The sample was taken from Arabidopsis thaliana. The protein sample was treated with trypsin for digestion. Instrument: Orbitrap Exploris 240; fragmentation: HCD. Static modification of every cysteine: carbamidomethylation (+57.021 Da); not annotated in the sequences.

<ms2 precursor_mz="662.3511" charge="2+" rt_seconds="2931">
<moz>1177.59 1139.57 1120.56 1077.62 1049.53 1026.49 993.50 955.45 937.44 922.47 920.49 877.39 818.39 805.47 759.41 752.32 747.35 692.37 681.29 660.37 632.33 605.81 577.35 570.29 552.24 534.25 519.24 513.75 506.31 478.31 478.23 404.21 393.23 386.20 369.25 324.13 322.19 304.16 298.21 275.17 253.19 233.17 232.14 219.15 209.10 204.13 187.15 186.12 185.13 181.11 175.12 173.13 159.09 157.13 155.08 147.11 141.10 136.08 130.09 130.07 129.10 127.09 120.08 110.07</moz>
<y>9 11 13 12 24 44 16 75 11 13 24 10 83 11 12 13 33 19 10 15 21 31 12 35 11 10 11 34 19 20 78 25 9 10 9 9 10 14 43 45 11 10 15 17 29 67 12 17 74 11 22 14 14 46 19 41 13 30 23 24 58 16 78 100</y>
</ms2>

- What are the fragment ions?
  110.07 is imm H; 129.10 is y1-H2O; 130.09 is y1-NH3; 147.11 is y1; 157.13 is a2; 181.11 is int AH-CO; 185.13 is b2; 186.12 is y2-H2O; 204.13 is y2; 209.10 is int AH; 275.17 is y3; 298.21 is b3; 322.19 is int LAH; 324.13 is int HAD; 369.25 is b4; 386.20 is y4-H2O; 393.23 is int ALAH; 404.21 is y4; 478.23 is y9^2; 478.31 is a5; 506.31 is b5; 513.75 is y10^2; 519.24 is y5; 570.29 is y11^2; 577.35 is b6; 605.81 is y12^2; 632.33 is y6; 692.37 is b7; 747.35 is y7; 818.39 is y8; 920.49 is b9; 937.44 is y9-H2O; 955.45 is y9; 1026.49 is y10; 1049.53 is b10; 1120.56 is b11; 1139.57 is y11; 1177.59 is b12

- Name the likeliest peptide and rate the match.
  LALAHADIDEAGK (99%)

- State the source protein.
  Cytochrome b6-f complex iron-sulfur subunit, chloroplastic (petC, Q9ZR03), residues 197 to 209 (shared; other genes: 1).

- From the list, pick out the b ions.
  b2, b3, b4, b5, b6, b7, b9, b10, b11 and b12.